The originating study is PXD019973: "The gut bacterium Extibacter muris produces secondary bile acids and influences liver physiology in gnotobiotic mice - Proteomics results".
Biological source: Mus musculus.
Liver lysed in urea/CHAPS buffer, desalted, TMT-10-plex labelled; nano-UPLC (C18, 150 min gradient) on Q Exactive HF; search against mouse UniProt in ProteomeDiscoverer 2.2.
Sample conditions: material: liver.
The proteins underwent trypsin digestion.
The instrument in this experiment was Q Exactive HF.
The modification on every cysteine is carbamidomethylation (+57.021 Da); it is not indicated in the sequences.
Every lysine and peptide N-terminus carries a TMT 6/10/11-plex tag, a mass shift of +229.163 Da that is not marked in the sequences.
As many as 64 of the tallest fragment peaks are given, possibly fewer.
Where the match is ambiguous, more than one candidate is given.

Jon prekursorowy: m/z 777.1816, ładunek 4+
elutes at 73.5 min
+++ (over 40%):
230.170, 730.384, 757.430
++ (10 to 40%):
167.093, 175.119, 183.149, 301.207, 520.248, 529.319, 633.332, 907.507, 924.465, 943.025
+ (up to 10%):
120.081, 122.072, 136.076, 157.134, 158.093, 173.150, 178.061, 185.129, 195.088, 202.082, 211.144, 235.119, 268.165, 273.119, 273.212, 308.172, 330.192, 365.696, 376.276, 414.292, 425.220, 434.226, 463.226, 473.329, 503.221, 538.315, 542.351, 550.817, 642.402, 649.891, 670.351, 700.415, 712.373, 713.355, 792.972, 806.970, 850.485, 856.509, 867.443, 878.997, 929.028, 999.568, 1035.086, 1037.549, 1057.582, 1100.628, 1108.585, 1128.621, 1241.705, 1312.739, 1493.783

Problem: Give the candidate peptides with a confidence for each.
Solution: ALDLDPSKTNVSGGAIALGHPLGGSGSR, confident, 99%

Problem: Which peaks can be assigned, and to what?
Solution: internal AI-CO = 157.134, y1-NH3 = 158.093, internal GH-CO = 167.093, y1 = 175.119, internal PL-CO = 183.149, internal AI = 185.129, internal GH = 195.088, internal SGG = 202.082, internal PL = 211.144, whole tag = 230.170, internal HP = 235.119, internal PLG = 268.165, internal SGGA = 273.119, a1 = 273.212, b1 = 301.207, internal LGH = 308.172, y8++ = 365.696, b2 = 414.292, y9-H2O++ = 425.220, y9++ = 434.226, y5 = 463.226, y6-NH3 = 503.221, y6 = 520.248, b3 = 529.319, internal PSK = 542.351, y7 = 633.332, b4 = 642.402, b8++ = 649.891, b9++ = 700.415, y8-H2O = 712.373, y8-NH3 = 713.355, y8 = 730.384, b5 = 757.430, b11++ = 806.970, b12++ = 850.485, internal PSKTNV = 856.509, y9 = 867.443, b13++ = 878.997, b14++ = 907.507, y10 = 924.465, b15++ = 943.025, b16++ = 999.568, b17++ = 1035.086, y11 = 1037.549, y12 = 1108.585, y17 = 1493.783

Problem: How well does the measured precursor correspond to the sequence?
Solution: Error -0.4 ppm vs. calculated m/z 777.1819.